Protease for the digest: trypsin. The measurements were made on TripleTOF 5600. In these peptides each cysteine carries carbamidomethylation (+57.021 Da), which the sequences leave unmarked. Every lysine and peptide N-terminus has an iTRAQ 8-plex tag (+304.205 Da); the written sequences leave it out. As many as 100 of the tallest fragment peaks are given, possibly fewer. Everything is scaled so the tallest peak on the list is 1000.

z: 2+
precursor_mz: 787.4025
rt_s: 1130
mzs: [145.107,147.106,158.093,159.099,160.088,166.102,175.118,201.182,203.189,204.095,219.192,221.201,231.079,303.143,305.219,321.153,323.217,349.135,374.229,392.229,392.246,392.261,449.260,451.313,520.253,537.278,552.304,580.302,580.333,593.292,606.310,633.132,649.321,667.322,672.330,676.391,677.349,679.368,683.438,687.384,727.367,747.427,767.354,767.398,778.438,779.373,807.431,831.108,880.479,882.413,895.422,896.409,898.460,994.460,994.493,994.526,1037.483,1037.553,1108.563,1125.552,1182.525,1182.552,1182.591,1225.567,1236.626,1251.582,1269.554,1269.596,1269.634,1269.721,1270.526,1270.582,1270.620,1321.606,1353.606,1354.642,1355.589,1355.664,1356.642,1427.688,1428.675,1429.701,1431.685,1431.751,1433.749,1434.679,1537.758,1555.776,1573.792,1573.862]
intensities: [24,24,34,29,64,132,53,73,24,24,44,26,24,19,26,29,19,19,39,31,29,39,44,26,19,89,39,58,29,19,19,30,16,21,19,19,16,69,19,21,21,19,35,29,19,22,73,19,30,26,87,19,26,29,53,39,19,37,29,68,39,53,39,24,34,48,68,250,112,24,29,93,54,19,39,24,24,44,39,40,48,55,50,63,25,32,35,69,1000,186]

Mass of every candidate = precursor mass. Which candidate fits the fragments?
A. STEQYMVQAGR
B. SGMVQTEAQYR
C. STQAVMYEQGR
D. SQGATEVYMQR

Choice B, SGMVQTEAQYR. b and y ions matched in the spectrum: 3 for A, 14 for B, 4 for C and 3 for D.

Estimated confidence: confident
What each peak is:
- 158.093: y1-NH3
- 175.118: y1
- 321.153: y2-NH3
- 392.246: b1
- 449.260: b2
- 520.253: y4-NH3
- 537.278: y4
- 552.304: a3
- 580.302: b3
- 679.368: b4
- 767.354: y6
- 807.431: b5
- 895.422: y7
- 994.493: y8
- 1108.563: b8
- 1125.552: y9
- 1182.552: y10
- 1236.626: b9
- 1573.792: p